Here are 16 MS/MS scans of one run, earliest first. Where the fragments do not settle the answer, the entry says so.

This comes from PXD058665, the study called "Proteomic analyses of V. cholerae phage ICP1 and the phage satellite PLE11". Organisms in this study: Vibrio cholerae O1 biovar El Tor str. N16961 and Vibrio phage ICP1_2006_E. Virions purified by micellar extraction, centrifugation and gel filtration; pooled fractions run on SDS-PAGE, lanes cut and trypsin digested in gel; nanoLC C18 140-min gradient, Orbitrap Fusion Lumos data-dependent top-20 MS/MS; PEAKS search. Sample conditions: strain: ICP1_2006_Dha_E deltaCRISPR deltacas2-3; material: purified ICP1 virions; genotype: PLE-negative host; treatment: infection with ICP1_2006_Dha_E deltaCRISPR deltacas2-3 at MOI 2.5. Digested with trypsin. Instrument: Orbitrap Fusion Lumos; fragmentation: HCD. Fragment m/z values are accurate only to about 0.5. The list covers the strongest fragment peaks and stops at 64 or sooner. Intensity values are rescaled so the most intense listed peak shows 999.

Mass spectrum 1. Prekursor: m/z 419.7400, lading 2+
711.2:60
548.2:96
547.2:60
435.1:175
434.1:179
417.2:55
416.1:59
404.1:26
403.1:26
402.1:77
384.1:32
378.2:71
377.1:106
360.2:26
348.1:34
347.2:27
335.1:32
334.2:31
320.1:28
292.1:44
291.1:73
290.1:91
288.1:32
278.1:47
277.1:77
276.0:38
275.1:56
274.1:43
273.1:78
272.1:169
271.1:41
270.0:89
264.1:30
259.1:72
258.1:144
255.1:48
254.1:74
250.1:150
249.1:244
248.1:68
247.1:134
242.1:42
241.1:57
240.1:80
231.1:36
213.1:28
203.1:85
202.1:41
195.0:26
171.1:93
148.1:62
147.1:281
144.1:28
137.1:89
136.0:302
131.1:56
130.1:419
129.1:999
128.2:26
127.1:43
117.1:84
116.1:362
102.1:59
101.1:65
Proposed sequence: KYIGSE[Methyl]K (prob. 0.85)
Calculated monoisotopic mass: 837.4596 Da
Explained intensity: 38%
From protein: Putative major head protein (ORF122, F1D1E5)
Residues: 67-73
Neutral mass: 837.465 Da
Fragment matches:
  147.1 y1
  290.1 y2
  434.1 y4
  547.2 y5
  129.1 y1-18
  272.1 y2-18
  360.2 y3-17
  416.1 y4-18
  275.1 b2-17
  101.1 a1
  264.1 a2
  377.1 y3 or a3
  136.0 Imm-Y

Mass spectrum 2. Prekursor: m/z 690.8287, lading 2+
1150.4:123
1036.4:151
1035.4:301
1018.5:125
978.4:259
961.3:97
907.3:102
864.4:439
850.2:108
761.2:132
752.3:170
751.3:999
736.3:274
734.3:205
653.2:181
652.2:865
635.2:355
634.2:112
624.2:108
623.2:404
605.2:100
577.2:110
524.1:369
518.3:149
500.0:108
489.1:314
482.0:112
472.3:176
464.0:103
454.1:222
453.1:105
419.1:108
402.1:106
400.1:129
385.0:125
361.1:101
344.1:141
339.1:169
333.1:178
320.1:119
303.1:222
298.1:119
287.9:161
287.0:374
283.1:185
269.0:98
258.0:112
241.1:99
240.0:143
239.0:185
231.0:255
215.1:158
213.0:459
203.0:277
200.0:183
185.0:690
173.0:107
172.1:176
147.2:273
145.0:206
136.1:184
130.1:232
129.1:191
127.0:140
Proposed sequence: DDN[Deamidated]GNLVYRGEK (prob. 0.98)
Calculated monoisotopic mass: 1379.6317 Da
Explained intensity: 49%
From protein: Uncharacterized protein ORF125 (ORF125, F1D1E8)
Residues: 177-188
Neutral mass: 1379.643 Da
Fragment matches:
  147.2 y1
  333.1 y3
  489.1 y4
  652.2 y5
  751.3 y6
  864.4 y7
  978.4 y8
  1035.4 y9
  518.3 y9(2+)
  1150.4 y10
  231.0 b2
  258.0 y2-18
  634.2 y5-18
  635.2 y5-17
  734.3 y6-17
  1018.5 y9-17
  213.0 b2-18
  385.0 b4-18
  500.0 b5-17
  203.0 a2
  136.1 Imm-Y
  653.2 y5 13C
  752.3 y6 13C
  1036.4 y9 13C

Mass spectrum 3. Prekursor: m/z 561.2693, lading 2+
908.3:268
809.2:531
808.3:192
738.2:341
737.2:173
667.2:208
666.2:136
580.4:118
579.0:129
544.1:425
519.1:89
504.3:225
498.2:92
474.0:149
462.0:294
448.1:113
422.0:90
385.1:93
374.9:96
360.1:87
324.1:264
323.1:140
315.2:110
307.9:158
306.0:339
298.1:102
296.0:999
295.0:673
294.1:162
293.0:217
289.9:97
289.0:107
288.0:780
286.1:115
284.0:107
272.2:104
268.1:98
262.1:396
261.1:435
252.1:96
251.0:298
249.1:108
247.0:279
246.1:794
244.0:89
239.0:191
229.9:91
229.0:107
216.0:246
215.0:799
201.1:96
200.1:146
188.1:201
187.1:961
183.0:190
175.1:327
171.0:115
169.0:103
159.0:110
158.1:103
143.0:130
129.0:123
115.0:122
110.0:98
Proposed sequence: DVVAASMSN[Deamidated]AR (prob. 0.95)
Calculated monoisotopic mass: 1120.5183 Da
Explained intensity: 33%
From protein: Uncharacterized protein ORF70 (ORF70, F1D192)
Residues: 33-43
Neutral mass: 1120.524 Da
Fragment matches:
  175.1 y1
  246.1 y2
  448.1 y4
  579.0 y5
  666.2 y6
  737.2 y7
  808.3 y8
  215.0 b2
  385.1 b4
  158.1 y1-17
  296.0 b3-18
  187.1 a2
  286.1 a3

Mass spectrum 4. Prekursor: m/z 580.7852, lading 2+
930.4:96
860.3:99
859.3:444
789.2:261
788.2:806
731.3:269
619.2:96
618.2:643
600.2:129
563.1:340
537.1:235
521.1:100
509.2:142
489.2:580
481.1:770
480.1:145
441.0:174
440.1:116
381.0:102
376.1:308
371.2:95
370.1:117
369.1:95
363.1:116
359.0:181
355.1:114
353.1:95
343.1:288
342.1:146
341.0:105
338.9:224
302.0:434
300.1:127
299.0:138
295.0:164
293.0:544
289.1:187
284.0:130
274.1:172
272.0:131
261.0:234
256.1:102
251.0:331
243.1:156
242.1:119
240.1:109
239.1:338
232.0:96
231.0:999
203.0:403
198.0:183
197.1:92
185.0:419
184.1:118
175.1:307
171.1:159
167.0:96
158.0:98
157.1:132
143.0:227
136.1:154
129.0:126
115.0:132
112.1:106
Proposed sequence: DDAAGLQ[Deamidated]ISNR (prob. 0.99)
Calculated monoisotopic mass: 1159.5469 Da
Explained intensity: 46%
Neutral mass: 1159.556 Da
Fragment matches:
  175.1 y1
  289.1 y2
  376.1 y3
  489.2 y4
  618.2 y5
  731.3 y6
  788.2 y7
  859.3 y8
  930.4 y9
  231.0 b2
  302.0 b3
  157.1 y1-18
  272.0 y2-17
  600.2 y5-18
  284.0 b3-18
  355.1 b4-18
  203.0 a2
  274.1 a3
  619.2 y5 13C
  789.2 y7 13C
  860.3 y8 13C

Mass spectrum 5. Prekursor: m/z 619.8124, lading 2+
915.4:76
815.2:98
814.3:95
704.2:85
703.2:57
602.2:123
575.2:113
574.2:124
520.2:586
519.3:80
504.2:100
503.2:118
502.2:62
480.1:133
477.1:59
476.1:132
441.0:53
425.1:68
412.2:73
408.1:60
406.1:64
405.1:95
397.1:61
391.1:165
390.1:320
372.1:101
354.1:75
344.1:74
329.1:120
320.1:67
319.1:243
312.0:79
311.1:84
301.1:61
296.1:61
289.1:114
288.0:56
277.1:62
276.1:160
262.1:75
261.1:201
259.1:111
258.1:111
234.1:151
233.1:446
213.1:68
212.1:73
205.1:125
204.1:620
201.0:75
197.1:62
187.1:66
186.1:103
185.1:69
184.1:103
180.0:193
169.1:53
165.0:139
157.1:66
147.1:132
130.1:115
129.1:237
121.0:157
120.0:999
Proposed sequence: FLM[Oxidation]QEAIAN[Deamidated]GK (prob. 0.99)
Calculated monoisotopic mass: 1237.6013 Da
Explained intensity: 34%
From protein: Uncharacterized protein ORF127 (ORF127, F1D1F0)
Residues: 82-92
Neutral mass: 1237.610 Da
Fragment matches:
  147.1 y1
  204.1 y2
  319.1 y3
  390.1 y4
  503.2 y5
  574.2 y6
  703.2 y7
  261.1 b2
  408.1 b3
  129.1 y1-18
  186.1 y2-18
  301.1 y3-18
  372.1 y4-18
  814.3 y8-17
  519.3 b4-17
  233.1 a2

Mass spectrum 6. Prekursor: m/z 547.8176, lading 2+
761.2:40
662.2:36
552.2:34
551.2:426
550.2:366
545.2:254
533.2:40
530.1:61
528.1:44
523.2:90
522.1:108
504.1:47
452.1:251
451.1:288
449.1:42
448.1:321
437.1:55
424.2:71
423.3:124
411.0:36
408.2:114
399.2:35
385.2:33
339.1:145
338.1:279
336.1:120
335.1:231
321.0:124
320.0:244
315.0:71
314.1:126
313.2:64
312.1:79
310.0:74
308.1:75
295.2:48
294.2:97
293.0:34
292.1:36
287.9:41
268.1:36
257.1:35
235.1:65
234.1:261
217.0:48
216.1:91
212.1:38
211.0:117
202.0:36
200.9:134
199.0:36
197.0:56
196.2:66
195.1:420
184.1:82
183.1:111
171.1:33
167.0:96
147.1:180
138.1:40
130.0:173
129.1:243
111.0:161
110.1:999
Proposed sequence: HGE[Methyl]IVPLTSK (prob. 0.90)
Calculated monoisotopic mass: 1093.6132 Da
Explained intensity: 43%
From protein: Uncharacterized protein ORF127 (ORF127, F1D1F0)
Residues: 422-431
Neutral mass: 1093.621 Da
Fragment matches:
  147.1 y1
  234.1 y2
  335.1 y3
  448.1 y4
  545.2 y5
  195.1 b2
  338.1 b3
  451.1 b4
  550.2 b5
  129.1 y1-18
  216.1 y2-18
  528.1 y5-17
  320.0 b3-18
  167.0 a2
  310.0 a3
  423.3 a4
  449.1 y4 13C

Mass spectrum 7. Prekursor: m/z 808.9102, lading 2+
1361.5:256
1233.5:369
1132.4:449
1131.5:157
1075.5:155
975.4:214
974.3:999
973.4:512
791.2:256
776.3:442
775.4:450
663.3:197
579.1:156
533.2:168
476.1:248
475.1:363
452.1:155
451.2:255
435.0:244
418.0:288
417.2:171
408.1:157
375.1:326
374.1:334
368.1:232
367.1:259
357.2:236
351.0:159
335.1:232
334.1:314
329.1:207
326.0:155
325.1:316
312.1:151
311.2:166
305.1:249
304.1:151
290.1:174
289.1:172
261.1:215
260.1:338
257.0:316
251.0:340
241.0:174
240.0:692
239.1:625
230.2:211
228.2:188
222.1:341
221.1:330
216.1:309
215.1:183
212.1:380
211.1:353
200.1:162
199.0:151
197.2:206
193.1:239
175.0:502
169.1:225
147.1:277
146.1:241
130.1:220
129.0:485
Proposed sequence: QQQTGTPTPVQFQ[Deamidated]R (prob. 0.98)
Calculated monoisotopic mass: 1615.7954 Da
Explained intensity: 24%
From protein: Uncharacterized protein ORF78 (ORF78, F1D1A0)
Residues: 66-79
Neutral mass: 1615.806 Da
Fragment matches:
  175.0 y1
  304.1 y2
  451.2 y3
  579.1 y4
  775.4 y6
  973.4 y8
  1131.5 y10
  257.0 b2
  239.1 b2-18
  240.0 b2-17
  367.1 b3-18
  357.2 a3

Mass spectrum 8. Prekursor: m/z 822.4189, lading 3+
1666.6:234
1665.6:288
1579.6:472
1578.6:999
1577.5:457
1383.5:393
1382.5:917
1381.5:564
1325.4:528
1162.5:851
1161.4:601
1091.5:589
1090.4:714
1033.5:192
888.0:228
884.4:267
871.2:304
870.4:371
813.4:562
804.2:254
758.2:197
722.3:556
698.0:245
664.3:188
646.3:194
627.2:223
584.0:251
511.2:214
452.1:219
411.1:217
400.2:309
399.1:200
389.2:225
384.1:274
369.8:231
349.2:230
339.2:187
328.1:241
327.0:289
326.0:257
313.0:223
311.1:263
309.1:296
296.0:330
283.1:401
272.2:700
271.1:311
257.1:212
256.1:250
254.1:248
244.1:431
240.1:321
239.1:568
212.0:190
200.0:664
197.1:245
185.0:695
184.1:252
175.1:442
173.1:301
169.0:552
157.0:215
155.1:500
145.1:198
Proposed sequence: GAATTAAQQSPVGYAGYNENLKPR at M+1 (prob. 0.98)
Calculated monoisotopic mass: 2463.2142 Da
Explained intensity: 33%
From protein: Peptide ABC transporter, periplasmic peptide-binding protein (VC_0171, Q9KVH5)
Residues: 335-358
Neutral mass: 2464.235 Da (M+1 peak)
Fragment matches:
  175.1 y1
  272.2 y2
  400.2 y3
  627.2 y5
  870.4 y7
  1033.5 y8
  1090.4 y9
  1161.4 y10
  1381.5 y12
  1577.5 y14
  722.3 y20(3+)
  200.0 b3
  157.0 y1-18
  254.1 y2-18
  888.0 y16-18(2+)
  283.1 b4-18
  384.1 b5-18
  1091.5 y9 13C

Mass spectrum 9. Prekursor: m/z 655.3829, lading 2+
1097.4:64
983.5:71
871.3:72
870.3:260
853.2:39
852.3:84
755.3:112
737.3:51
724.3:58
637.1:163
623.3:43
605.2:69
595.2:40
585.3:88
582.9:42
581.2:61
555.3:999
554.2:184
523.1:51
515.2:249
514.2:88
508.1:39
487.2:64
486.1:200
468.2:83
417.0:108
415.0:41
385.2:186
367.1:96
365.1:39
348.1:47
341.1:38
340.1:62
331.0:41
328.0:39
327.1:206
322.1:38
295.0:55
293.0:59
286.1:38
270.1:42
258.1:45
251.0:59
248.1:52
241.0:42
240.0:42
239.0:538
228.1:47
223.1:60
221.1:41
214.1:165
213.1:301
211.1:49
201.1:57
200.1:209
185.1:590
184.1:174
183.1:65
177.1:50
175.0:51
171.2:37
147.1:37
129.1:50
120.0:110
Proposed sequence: IVNIN[Deamidated]GLVTHTK (prob. 0.99)
Calculated monoisotopic mass: 1308.7402 Da
Explained intensity: 51%
From protein: Uncharacterized protein ORF78 (ORF78, F1D1A0)
Residues: 51-62
Neutral mass: 1308.751 Da
Fragment matches:
  147.1 y1
  248.1 y2
  385.2 y3
  486.1 y4
  585.3 y5
  755.3 y7
  870.3 y8
  983.5 y9
  1097.4 y10
  213.1 b2
  327.1 b3
  555.3 b5
  129.1 y1-18
  367.1 y3-18
  468.2 y4-18
  737.3 y7-18
  852.3 y8-18
  595.2 b6-17
  185.1 a2
  487.2 y4 13C
  853.2 y8-18 13C
  871.3 y8 13C

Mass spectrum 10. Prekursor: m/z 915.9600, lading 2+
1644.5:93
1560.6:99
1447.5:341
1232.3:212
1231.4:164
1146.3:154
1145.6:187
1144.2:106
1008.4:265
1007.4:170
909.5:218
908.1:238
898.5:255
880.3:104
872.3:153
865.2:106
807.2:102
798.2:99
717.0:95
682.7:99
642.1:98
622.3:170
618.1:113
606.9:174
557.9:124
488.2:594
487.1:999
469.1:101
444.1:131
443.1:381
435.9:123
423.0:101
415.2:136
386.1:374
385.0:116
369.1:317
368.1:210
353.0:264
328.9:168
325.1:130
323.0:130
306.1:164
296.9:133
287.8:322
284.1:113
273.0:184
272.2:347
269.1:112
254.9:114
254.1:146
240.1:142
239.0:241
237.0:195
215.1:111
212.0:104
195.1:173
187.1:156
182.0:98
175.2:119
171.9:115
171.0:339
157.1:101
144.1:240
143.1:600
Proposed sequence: GITINTSHVE[Methyl]YDTPNR (prob. 0.60); alternatively GITINTSHVEYD[Methyl]TPNR (prob. 0.25)
Too few site-determining ions to place the modification firmly.
Neutral mass: 1829.905 Da
Fragment matches (top candidate):
  386.1 y3
  487.1 y4
  1007.4 y8
  1231.4 y10
  171.0 b2
  272.2 b3
  385.0 b4
  369.1 y3-17
  254.1 b3-18
  143.1 a2

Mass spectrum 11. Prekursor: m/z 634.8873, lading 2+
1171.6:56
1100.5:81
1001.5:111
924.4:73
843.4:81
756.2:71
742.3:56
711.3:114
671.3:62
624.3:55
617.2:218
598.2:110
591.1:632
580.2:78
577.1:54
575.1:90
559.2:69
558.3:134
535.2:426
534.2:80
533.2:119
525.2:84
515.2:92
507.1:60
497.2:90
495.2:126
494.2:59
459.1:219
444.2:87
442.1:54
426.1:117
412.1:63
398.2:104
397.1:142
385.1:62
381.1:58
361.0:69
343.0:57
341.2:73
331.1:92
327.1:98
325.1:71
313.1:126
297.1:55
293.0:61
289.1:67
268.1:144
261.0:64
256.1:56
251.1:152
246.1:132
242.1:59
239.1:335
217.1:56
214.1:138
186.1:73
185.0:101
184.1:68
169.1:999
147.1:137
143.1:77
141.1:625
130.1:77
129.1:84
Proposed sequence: PAVGTTALVNVVK (prob. 0.99)
Calculated monoisotopic mass: 1267.7500 Da
Explained intensity: 46%
From protein: Uncharacterized protein ORF123 (ORF123, F1D1E6)
Residues: 66-78
Neutral mass: 1267.760 Da
Fragment matches:
  147.1 y1
  246.1 y2
  459.1 y4
  558.3 y5
  671.3 y6
  742.3 y7
  843.4 y8
  1001.5 y10
  1100.5 y11
  1171.6 y12
  169.1 b2
  268.1 b3
  325.1 b4
  426.1 b5
  598.2 b7
  711.3 b8
  924.4 b10
  129.1 y1-18
  327.1 y3-18
  442.1 y4-17
  251.1 b3-17
  580.2 b7-18
  141.1 a2
  297.1 a4

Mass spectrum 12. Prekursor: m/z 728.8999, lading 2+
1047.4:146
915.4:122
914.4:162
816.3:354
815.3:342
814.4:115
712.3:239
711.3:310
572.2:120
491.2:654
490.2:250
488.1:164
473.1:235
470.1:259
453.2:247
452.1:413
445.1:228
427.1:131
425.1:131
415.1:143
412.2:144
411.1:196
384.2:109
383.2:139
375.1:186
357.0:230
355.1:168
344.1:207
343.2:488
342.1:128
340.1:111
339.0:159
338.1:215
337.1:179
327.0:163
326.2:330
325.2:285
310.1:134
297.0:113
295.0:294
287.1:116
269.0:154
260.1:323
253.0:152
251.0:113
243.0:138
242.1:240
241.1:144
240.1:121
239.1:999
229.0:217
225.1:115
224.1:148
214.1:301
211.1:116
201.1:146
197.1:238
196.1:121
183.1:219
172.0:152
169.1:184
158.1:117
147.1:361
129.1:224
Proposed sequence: GNNASVVPIN[Deamidated]FPVK (prob. 0.45); alternatively GNN[Deamidated]ASVVPINFPVK (prob. 0.40); alternatively GN[Deamidated]NASVVPINFPVK (prob. 0.10)
Too few site-determining ions to place the modification firmly.
From protein: Putative baseplate component (ORF73, F1D195)
Residues: 102-115
Neutral mass: 1455.785 Da
Fragment matches (top candidate):
  147.1 y1
  343.2 y3
  490.2 y4
  815.3 y7
  914.4 y8
  172.0 b2
  357.0 b4
  129.1 y1-18
  229.0 y2-17
  325.2 y3-18
  326.2 y3-17
  269.0 b3-17
  427.1 b5-17

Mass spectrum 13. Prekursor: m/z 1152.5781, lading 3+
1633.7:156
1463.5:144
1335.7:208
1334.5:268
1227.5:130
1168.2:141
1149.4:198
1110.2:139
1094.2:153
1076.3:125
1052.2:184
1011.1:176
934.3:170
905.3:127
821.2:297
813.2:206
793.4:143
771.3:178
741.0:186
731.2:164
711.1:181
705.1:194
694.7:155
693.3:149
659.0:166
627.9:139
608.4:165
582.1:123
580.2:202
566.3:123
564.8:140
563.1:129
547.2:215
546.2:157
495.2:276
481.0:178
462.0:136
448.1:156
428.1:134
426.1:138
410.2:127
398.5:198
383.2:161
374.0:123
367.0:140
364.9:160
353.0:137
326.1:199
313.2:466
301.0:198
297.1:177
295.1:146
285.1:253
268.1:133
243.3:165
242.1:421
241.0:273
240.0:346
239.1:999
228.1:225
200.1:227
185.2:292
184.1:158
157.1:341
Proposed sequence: AIGALNLNSSEQGTASYNSLEGQTNLQFHYVK at M+1 (prob. 0.85)
Calculated monoisotopic mass: 3453.6801 Da
Explained intensity: 30%
From protein: Uncharacterized protein ORF127 (ORF127, F1D1F0)
Residues: 352-383
Neutral mass: 3454.712 Da (M+1 peak)
Fragment matches:
  546.2 y4
  693.3 y5
  821.2 y6
  934.3 y7
  1149.4 y9
  1334.5 y11
  1463.5 y12
  185.2 b2
  242.1 b3
  313.2 b4
  426.1 b5
  228.1 y2-18
  295.1 b4-18
  157.1 a2
  285.1 a4
  1227.5 a13

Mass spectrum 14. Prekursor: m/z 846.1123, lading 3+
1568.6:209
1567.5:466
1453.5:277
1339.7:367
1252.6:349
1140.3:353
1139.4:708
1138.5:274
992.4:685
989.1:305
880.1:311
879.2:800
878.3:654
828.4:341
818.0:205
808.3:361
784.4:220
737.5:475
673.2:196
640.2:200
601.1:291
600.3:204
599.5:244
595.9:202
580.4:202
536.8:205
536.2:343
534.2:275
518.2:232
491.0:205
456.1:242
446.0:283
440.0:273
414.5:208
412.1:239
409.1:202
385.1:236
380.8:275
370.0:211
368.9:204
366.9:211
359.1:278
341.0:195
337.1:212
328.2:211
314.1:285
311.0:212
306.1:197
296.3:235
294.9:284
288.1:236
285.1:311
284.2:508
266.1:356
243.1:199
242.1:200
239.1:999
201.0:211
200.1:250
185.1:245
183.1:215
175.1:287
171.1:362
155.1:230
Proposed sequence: LSTVAAAGANLNNSIFIAAHN[Deamidated]YFR (prob. 0.90)
Calculated monoisotopic mass: 2535.2870 Da
Explained intensity: 35%
From protein: Conserved structural protein (ORF84, F1D1A6)
Residues: 13-36
Neutral mass: 2535.315 Da
Fragment matches:
  175.1 y1
  737.5 y5
  808.3 y6
  879.2 y7
  992.4 y8
  1139.4 y9
  1252.6 y10
  1339.7 y11
  1453.5 y12
  1567.5 y13
  784.4 y13(2+)
  599.5 b13(2+)
  183.1 b2-18
  284.2 b3-18
  880.1 y7 13C
  1140.3 y9 13C
  1568.6 y13 13C

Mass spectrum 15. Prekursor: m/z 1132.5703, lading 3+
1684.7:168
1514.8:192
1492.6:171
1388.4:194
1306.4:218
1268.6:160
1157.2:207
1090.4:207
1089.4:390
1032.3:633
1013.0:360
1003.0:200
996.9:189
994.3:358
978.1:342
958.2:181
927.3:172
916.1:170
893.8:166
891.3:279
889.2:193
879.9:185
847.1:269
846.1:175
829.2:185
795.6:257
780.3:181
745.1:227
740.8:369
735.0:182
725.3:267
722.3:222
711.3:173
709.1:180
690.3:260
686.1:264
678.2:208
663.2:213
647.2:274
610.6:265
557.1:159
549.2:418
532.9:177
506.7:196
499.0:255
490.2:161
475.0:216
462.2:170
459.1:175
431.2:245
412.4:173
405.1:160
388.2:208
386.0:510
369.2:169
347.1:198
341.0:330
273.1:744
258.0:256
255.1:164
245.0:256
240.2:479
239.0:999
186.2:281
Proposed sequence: SGQIIFNDPLGSTGSFVALNASLQSGVGESWEK (prob. 0.90)
Calculated monoisotopic mass: 3394.6681 Da
Explained intensity: 26%
From protein: Uncharacterized protein ORF83 (ORF83, F1D1A5)
Residues: 90-122
Neutral mass: 3394.689 Da
Fragment matches:
  462.2 y3
  549.2 y4
  678.2 y5
  735.0 y6
  891.3 y8
  978.1 y9
  1306.4 y12
  273.1 b3
  386.0 b4
  499.0 b5
  1089.4 b22(2+)
  258.0 y2-18
  255.1 b3-18
  245.0 a3

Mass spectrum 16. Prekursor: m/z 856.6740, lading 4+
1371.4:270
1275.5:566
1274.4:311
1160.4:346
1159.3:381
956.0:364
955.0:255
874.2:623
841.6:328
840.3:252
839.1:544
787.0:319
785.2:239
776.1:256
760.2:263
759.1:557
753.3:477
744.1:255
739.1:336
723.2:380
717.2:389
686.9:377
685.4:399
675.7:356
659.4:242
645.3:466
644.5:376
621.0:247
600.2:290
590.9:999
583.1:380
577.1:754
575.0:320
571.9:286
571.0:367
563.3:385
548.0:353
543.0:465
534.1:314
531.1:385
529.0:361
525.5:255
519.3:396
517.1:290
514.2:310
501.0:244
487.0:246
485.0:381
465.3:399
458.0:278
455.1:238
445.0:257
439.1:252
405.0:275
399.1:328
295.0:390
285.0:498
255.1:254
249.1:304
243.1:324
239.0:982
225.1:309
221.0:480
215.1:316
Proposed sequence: M[Oxidation]HGGTNAIGTSHWSDLVQIKDWVDDQIEVR (prob. 0.95)
Calculated monoisotopic mass: 3422.6314 Da
Explained intensity: 29%
From protein: Conserved structural protein (ORF84, F1D1A6)
Residues: 341-370
Neutral mass: 3422.667 Da
Fragment matches:
  759.1 y6
  874.2 y7
  487.0 y8(2+)
  1159.3 y9
  1274.4 y10
  686.9 y17(3+)
  285.0 b2
  399.1 b4
  685.4 b7
  590.9 b12(2+)
  785.2 b15(2+)
  841.6 b16(2+)
  955.0 b18(2+)
  1275.5 b23(2+)
  776.1 b15-18(2+) or b15-17(2+)
  760.2 y6 13C
  1160.4 y9 13C